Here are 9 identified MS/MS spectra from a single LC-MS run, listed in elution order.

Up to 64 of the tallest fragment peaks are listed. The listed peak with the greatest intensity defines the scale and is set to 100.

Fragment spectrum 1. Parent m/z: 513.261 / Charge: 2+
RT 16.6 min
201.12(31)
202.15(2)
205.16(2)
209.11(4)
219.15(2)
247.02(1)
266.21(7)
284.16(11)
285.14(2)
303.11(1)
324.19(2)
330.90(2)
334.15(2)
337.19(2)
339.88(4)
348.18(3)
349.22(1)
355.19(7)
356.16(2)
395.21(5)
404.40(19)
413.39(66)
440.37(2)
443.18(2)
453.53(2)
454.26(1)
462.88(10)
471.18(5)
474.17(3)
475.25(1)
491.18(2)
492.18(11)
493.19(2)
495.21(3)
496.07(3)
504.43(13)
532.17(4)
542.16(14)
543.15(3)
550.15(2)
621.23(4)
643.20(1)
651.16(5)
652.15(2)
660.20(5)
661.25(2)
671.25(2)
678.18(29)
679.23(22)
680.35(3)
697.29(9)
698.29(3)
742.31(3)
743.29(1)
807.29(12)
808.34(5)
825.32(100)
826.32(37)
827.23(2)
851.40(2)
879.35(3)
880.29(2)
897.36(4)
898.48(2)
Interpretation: TVFGEHAHK, probability 99%
Precursor neutral mass: 1024.507 Da
Matched peaks: y7 825.32 | y7^2 413.39 | y7 iso1 826.32 | b2 201.12 | y6 678.18 | y7-H2O^2 404.40 | precursor-H2O^2 504.43 | y7-H2O 807.29 | y2 284.16 | y4 492.18 | y8^2 462.88 | y3 355.19 | y6-H2O 660.20 | y5 621.23 | b7 742.31 | b8 879.35 | y4-H2O 474.17 | b3 348.18 | b6 671.25 | y4 iso1 493.19 | y3 iso1 356.16 | b8 iso1 880.29 | b7 iso1 743.29

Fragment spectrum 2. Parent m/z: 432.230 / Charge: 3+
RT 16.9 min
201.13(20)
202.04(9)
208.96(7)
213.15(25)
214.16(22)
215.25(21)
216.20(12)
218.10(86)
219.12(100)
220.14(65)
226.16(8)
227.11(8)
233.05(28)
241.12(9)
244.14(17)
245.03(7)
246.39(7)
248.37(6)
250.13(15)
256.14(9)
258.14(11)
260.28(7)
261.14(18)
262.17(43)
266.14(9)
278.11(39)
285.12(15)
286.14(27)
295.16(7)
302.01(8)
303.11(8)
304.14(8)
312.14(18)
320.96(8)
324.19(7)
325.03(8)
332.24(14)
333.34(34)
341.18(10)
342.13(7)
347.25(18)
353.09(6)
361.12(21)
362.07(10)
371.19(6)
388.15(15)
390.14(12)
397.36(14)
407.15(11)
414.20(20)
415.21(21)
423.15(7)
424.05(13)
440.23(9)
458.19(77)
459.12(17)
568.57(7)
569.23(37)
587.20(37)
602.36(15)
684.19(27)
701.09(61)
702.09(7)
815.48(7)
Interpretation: SQHKPDPASLSK, probability 85%
Precursor neutral mass: 1293.668 Da
Matched peaks: y3 347.25 | y6 602.36 | b4^2 241.12 | y6^2 302.01 | a3 325.03 | b3 353.09

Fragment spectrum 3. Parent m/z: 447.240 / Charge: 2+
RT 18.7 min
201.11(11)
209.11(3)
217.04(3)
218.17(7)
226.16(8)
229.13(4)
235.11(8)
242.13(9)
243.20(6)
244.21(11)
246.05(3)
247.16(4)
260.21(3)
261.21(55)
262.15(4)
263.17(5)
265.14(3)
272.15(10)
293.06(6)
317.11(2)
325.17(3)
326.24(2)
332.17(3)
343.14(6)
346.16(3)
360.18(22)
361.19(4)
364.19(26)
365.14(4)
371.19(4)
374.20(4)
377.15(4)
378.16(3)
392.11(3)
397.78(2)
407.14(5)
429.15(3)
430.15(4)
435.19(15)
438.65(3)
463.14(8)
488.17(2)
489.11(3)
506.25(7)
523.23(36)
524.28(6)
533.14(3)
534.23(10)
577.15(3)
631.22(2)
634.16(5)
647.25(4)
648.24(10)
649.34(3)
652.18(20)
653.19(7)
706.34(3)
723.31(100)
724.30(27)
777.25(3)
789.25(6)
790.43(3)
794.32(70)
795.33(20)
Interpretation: VAAEYVNK, probability 99%
Precursor neutral mass: 892.465 Da
Matched peaks: y6 723.31 | y7 794.32 | y2 261.21 | y4 523.23 | y6 iso1 724.30 | y3 360.18 | y5 652.18 | y7 iso1 795.33 | b5 534.23 | b3 242.13 | y5 iso1 653.19 | y4 iso1 524.28 | b4 371.19 | y3 iso1 361.19 | y6-NH3 706.34

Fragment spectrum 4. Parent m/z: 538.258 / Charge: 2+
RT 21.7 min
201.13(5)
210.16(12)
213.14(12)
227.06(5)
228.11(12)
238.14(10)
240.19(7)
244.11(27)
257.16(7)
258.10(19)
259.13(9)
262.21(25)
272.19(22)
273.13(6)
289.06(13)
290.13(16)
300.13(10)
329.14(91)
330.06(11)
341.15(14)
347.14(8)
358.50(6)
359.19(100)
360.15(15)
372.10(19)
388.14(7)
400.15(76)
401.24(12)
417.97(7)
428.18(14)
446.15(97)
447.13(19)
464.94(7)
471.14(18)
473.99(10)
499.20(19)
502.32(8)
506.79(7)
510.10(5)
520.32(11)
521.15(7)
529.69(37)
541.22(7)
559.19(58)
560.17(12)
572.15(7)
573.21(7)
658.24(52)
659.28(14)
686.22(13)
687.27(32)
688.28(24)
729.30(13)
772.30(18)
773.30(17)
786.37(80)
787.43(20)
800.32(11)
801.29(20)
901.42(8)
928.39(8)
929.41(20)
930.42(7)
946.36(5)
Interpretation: EC(+57.02)GAVISPDK, probability 99%
Precursor neutral mass: 1074.501 Da
Matched peaks: y3 359.19 | y4 446.15 | b3-H2O 329.14 | y8 786.37 | b4-H2O 400.15 | y5 559.19 | y6 658.24 | precursor-H2O^2 529.69 | y2-H2O 244.11 | y2 262.21 | b9 929.41 | y8 iso1 787.43 | b5-H2O 499.20 | y4 iso1 447.13 | b2 290.13 | y3 iso1 360.15 | y4-H2O 428.18 | y6 iso1 659.28 | y3-H2O 341.15 | y7 729.30 | y5 iso1 560.17 | b4-H2O iso1 401.24 | y9^2 473.99 | y9-H2O 928.39 | b3 347.14 | b4 417.97 | b9 iso1 930.42 | y5-H2O 541.22 | y9 946.36

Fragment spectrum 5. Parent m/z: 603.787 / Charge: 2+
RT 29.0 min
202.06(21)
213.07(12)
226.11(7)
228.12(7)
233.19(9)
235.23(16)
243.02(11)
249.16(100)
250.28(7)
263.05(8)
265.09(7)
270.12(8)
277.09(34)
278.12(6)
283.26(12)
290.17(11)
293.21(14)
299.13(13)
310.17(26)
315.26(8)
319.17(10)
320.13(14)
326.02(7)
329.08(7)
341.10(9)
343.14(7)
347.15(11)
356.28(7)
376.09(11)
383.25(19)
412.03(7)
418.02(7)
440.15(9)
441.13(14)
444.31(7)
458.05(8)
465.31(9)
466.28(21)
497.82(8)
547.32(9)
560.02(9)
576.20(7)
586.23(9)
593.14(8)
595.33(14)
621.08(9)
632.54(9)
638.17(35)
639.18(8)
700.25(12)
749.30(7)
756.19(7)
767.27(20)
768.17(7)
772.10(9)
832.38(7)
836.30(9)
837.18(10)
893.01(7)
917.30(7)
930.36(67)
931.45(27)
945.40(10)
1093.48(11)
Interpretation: LYYEGDGVYK, probability 99%
Precursor neutral mass: 1205.559 Da
Matched peaks: a2 249.16 | y8 930.36 | y6 638.17 | b2 277.09 | y8 iso1 931.45 | y2 310.17 | y4 466.28 | y7 767.27 | y9 1093.48 | b3 440.15 | y9^2 547.32 | y6 iso1 639.18 | y7-H2O 749.30 | a3 412.03 | y7 iso1 768.17

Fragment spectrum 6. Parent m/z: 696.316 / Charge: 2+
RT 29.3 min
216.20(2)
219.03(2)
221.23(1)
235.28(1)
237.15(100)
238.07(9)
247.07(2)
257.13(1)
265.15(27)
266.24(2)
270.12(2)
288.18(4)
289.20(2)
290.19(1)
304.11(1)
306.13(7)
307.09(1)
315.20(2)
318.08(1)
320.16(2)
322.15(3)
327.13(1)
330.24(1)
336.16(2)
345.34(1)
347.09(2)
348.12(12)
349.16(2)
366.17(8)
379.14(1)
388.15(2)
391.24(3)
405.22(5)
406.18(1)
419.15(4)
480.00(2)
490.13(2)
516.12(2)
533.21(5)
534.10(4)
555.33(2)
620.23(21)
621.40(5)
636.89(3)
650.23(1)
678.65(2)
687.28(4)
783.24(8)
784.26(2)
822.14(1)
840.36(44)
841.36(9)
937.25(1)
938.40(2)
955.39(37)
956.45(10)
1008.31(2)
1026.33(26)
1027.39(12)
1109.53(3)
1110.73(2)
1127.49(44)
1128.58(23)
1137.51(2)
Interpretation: TYTADGYSQVMR, probability 99%
Precursor neutral mass: 1390.617 Da
Matched peaks: a2 237.15 | y10 1127.49 | y7 840.36 | y8 955.39 | b2 265.15 | y9 1026.33 | y10 iso1 1128.58 | y5 620.23 | y9 iso1 1027.39 | b3-H2O 348.12 | y8 iso1 956.45 | y7 iso1 841.36 | y6 783.24 | b3 366.17 | y2 306.13 | y4 533.21 | y5 iso1 621.40 | y3 405.22 | b4-H2O 419.15 | precursor-H2O^2 687.28 | y2-H2O 288.18 | y10-H2O 1109.53 | y11-H2O^2 636.89 | b2-H2O 247.07 | y6 iso1 784.26 | y3 iso1 406.18

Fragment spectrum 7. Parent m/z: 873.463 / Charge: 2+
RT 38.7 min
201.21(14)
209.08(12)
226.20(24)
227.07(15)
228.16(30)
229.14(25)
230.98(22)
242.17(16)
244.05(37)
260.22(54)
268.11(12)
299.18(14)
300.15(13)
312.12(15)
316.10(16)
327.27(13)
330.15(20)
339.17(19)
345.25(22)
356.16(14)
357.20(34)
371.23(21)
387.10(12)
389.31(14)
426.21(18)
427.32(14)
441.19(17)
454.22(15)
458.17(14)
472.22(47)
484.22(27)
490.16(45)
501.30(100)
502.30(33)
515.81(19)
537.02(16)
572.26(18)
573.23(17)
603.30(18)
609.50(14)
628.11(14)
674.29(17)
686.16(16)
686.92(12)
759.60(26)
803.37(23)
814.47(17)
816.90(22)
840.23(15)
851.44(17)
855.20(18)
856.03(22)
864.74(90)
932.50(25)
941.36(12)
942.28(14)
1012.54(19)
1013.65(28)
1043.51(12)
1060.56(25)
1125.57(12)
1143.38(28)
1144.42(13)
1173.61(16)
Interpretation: KDIDTLQEEAITEIK, probability 99%
Precursor neutral mass: 1744.911 Da
Matched peaks: precursor-H2O^2 864.74 | y2 260.22 | b4 472.22 | y4 490.16 | b2 244.05 | b3 357.20 | y8 932.50 | y9 1060.56 | b2-H2O 226.20 | y7 803.37 | y3-H2O 371.23 | b3-H2O 339.17 | y5 603.30 | y6 674.29 | b7 814.47 | b5 573.23 | y10 1173.61 | y2-H2O 242.17 | b4-H2O 454.22 | y3 389.31 | y9-NH3 1043.51 | b10-H2O 1125.57

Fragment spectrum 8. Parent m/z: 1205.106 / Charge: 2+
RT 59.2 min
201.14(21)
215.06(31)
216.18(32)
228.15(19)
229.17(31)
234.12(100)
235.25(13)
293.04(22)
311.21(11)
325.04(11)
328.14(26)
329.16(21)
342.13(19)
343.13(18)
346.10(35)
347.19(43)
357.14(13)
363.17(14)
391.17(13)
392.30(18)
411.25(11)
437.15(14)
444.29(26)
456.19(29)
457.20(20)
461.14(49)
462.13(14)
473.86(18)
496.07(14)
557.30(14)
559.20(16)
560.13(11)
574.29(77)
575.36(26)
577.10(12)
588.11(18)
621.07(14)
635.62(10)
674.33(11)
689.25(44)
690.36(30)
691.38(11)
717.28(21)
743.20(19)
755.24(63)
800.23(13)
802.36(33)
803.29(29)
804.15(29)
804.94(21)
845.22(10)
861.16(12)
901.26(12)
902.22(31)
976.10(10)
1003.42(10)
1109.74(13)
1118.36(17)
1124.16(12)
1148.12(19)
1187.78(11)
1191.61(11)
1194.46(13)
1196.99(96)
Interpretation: DVMLEEERDVYEVLDLNISK, probability 90%
Precursor neutral mass: 2408.197 Da
Matched peaks: y2 234.12 | precursor-NH3^2 1196.99 | y5 574.29 | b12^2 755.24 | y4 461.14 | y6 689.25 | y3 347.19 | b3 346.10 | y7 802.36 | b2 215.06 | b3-H2O 328.14 | y5 iso1 575.36 | b6 717.28 | b5 588.11 | y5-NH3 557.30 | y4 iso1 462.13 | y16^2 976.10

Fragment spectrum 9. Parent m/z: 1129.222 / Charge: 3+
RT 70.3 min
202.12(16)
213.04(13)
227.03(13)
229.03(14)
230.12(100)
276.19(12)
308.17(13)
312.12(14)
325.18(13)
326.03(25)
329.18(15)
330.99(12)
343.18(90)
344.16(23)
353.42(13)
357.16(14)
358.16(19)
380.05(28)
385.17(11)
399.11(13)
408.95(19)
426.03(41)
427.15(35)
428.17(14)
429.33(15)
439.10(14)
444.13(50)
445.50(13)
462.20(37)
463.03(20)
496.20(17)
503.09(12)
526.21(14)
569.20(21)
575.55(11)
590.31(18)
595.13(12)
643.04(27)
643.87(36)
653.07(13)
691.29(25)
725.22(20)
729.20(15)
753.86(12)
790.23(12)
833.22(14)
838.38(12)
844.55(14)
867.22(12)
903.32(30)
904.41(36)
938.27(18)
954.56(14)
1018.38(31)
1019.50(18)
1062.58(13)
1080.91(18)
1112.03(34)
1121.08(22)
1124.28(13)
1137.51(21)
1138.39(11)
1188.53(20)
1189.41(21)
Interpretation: NDLTYDEISIVSEHLEELPGIDIVNDWTR, probability 90%
Precursor neutral mass: 3384.644 Da
Matched peaks: b2 230.12 | b3 343.18 | b4 444.13 | b4-H2O or b7^2 426.03 | y3 462.20 | y19^2 1112.03 | y8 1018.38 | y7 903.32 | b3-NH3 326.03 | y5 691.29 | y10 1188.53 | y8 iso1 1019.50 | a2 202.12 | b7-H2O 833.22 | b2-NH3 213.04 | b3-H2O 325.18 | y2 276.19 | y6 790.23

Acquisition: The specimen is from Bacillus subtilis subsp. subtilis NCIB 3610 = ATCC 6051 = DSM 10. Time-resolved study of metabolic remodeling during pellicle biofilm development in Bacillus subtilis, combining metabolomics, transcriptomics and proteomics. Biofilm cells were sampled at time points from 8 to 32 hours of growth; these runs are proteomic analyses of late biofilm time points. Conditions of this sample: strain: NCIB 3610; material: pellicle biofilm cells; time: 32 h. The peptides come from proteins digested with trypsin. The peptide ions were fragmented by HCD. The fragment scans are low resolution (about ±0.5 m/z).